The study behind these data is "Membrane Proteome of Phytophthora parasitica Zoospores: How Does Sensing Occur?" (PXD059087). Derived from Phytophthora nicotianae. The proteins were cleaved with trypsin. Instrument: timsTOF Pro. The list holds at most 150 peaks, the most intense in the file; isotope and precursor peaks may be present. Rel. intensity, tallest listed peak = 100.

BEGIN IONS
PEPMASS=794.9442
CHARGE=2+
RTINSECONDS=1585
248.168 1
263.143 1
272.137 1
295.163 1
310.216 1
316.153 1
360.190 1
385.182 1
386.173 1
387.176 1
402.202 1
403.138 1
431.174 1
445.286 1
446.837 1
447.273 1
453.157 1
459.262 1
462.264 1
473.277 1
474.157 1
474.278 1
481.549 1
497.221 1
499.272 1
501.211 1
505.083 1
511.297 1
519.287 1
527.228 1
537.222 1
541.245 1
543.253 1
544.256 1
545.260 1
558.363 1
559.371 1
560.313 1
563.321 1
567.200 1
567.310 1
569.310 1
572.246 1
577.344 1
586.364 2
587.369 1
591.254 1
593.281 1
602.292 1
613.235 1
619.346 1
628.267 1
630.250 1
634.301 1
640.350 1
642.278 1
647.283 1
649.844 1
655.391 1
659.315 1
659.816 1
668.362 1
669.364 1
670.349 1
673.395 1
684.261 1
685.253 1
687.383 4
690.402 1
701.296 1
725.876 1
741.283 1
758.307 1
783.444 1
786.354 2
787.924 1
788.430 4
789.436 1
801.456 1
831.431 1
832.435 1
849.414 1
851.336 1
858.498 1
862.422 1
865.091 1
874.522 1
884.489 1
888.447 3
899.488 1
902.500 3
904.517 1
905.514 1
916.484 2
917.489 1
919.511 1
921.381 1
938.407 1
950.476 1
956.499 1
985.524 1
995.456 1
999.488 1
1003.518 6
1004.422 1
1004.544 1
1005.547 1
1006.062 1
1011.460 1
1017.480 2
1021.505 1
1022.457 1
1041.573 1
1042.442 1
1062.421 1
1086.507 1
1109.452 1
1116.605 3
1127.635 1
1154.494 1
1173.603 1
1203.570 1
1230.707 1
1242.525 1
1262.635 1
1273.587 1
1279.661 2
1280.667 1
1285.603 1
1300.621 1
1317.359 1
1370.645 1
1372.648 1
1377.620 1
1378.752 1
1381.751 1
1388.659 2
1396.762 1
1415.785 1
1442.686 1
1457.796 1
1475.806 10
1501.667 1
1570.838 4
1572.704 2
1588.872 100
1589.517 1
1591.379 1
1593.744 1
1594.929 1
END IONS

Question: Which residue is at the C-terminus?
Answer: Arginine, written R.

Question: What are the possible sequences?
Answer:
  IPVYLSQTPAGTSVR | confident

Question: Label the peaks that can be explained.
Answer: y4 (462.264), y5 (519.287), y7 (687.383), y8 (788.430), y9 (916.484), y10 (1003.518), y11 (1116.605), y12 (1279.661), y13 (1378.752), y14 (1475.806), b3 (310.216), b4 (473.277), b5 (586.364), b6 (673.395), b7 (801.456), b8 (902.500), y7-NH3 (670.349), y10-H2O (985.524), y12-NH3 (1262.635), y14-H2O (1457.796), b6-H2O (655.391), b7-H2O (783.444), b8-H2O (884.489), b14-H2O (1396.762), a4 (445.286), parent (1588.872), internal PVYLS (560.313), b4 isotope (474.278), b5 isotope (587.369), y8 isotope (789.436), y9 isotope (917.489), y12 isotope (1280.667)
Another precursor seems to contribute: AEANWEGYTGYVTK, charge 2, m/z 794.87; its peaks: b5 (572.246), y6 (668.362), b6 (701.296), y7 (831.431), y8 (888.447), b8 (921.381), y10 (1203.570), y12 (1388.659)